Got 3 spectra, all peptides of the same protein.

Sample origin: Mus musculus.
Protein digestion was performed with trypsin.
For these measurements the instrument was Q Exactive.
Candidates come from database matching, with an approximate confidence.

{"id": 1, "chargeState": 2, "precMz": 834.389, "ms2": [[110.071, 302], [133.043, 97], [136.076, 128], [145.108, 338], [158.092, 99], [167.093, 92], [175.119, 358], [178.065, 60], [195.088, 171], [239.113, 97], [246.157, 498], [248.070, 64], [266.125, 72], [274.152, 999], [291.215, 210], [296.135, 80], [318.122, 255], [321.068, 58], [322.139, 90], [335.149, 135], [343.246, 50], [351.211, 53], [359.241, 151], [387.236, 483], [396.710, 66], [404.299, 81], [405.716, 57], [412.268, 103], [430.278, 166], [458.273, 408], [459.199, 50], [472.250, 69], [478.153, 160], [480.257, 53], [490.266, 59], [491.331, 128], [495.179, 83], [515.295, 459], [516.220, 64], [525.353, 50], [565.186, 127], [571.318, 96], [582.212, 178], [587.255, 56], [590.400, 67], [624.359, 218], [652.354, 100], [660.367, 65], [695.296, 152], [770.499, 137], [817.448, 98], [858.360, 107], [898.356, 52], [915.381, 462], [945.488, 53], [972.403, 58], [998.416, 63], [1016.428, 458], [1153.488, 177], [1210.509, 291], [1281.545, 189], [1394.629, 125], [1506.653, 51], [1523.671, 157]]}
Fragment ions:
175.119  y1 +R
335.149  y2 +C[Carbamidomethyl]
495.179  y3 +C[Carbamidomethyl]
582.212  y4 +S
695.296  y5 +L
858.360  y6 +Y
915.381  y7 +G
1016.428  y8 +T
1153.488  y9 +H
1210.509  y10 +G
1281.545  y11 +A
1394.629  y12 +L
274.152  b1 +[iTRAQ4plex]-E
387.236  b2 +L
458.273  b3 +A
515.295  b4 +G
652.354  b5 +H
405.716  b7^2 +TG
158.092  y1-17
318.122  y2-17
478.153  y3-17
565.186  y4-17
898.356  y7-17
998.416  y8-18
396.710  b7-18^2
246.157  a1
359.241  a2
430.278  a3
624.359  a5
167.093  int(GH-28)
195.088  int(GH)
239.113  int(HT)
248.070  int(SC[Carbamidomethyl])
266.125  int(AGH)
296.135  int(GHT)
321.068  int(C[Carbamidomethyl]C[Carbamidomethyl])
322.139  int(TGY)
459.199  int(HTGY)
110.071  Imm-H
133.043  Imm-C(cam)
136.076  Imm-Y
145.108  cleaved tag
Interpretation: [iTRAQ4plex]-ELAGHTGYLSC[Carbamidomethyl]C[Carbamidomethyl]R, 99%

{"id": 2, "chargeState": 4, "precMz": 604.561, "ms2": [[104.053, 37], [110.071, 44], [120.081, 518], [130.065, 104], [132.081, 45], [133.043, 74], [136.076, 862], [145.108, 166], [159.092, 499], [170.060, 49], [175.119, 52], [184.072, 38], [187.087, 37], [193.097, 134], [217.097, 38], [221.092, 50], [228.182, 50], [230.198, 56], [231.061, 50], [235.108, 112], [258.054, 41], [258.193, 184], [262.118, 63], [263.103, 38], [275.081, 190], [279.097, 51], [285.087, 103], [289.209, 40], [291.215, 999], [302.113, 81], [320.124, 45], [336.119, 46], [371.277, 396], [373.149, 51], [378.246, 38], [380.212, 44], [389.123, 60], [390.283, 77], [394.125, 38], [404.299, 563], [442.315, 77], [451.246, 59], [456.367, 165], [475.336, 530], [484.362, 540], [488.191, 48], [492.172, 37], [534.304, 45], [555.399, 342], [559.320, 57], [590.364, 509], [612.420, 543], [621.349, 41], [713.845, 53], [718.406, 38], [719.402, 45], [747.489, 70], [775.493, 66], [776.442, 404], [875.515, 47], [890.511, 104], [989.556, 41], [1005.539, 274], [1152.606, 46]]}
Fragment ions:
291.215  y1 +K[iTRAQ4plex]
404.299  y2 +L
475.336  y3 +A
590.364  y4 +D
776.442  y5 +W
875.515  y6 +V
989.556  y7 +N
258.193  b1 +[iTRAQ4plex]-L
371.277  b2 +L
484.362  b3 +L
555.399  b4 +A
612.420  b5 +G
890.511  b7 +YD
1005.539  b8 +D
1152.606  b9 +F
380.212  y5-17^2
230.198  a1
456.367  a3
193.097  int(GY-28)
221.092  int(GY)
231.061  int(DD)
235.108  int(DF-28)
262.118  int(FN)
263.103  int(DF)
275.081  int(NC[Carbamidomethyl])
279.097  int(YD)
302.113  int(WD)
336.119  int(GYD)
373.149  int(WDA)
389.123  int(NC[Carbamidomethyl]N)
394.125  int(YDD)
488.191  int(NC[Carbamidomethyl]NV)
492.172  int(DDFN)
120.081  Imm-F
133.043  Imm-C(cam)
136.076  Imm-Y
159.092  Imm-W
145.108  cleaved tag
Interpretation: [iTRAQ4plex]-LLLAGYDDFNC[Carbamidomethyl]NVWDALK[iTRAQ4plex], 99%

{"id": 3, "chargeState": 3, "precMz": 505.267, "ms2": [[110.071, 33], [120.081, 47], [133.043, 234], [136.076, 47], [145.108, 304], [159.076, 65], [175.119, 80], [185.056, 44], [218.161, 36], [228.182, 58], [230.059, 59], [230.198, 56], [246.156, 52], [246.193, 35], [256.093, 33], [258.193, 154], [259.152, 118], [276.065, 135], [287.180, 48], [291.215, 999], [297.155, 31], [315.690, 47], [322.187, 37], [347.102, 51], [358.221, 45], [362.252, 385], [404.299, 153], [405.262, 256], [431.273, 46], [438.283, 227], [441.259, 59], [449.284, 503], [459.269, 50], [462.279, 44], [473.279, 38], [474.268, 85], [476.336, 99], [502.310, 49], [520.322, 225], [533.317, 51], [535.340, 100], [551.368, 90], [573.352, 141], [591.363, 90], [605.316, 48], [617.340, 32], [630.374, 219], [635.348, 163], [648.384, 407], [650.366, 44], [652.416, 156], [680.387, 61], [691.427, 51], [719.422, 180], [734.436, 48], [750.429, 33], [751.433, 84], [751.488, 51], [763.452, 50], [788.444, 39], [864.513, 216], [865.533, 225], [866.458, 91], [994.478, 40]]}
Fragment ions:
291.215  y1 +K[iTRAQ4plex]
362.252  y2 +A
449.284  y3 +S
520.322  y4 +A
635.348  y5 +D
258.193  b1 +[iTRAQ4plex]-L
405.262  b2 +F
591.363  b4 +VS
648.384  b5 +G
719.422  b6 +A
994.478  b8 +C[Carbamidomethyl]D
431.273  y3-18
502.310  y4-18
617.340  y5-18
573.352  b4-18
630.374  b5-18
230.198  a1
476.336  a3
691.427  a6
159.076  int(AS)
276.065  int(C[Carbamidomethyl]D)
347.102  int(AC[Carbamidomethyl]D)
120.081  Imm-F
133.043  Imm-C(cam)
145.108  cleaved tag
Interpretation: [iTRAQ4plex]-LFVSGAC[Carbamidomethyl]DASAK[iTRAQ4plex], 99%

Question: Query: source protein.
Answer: Guanine nucleotide-binding protein G(I)/G(S)/G(T) subunit beta-1 (Gnb1, P62874).

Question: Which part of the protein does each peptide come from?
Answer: ELAGHTGYLSCCR (138-150), LFVSGACDASAK (198-209), LLLAGYDDFNCNVWDALK (284-301).

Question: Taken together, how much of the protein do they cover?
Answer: The peptides cover 43 of the 340 residues, i.e. 13%.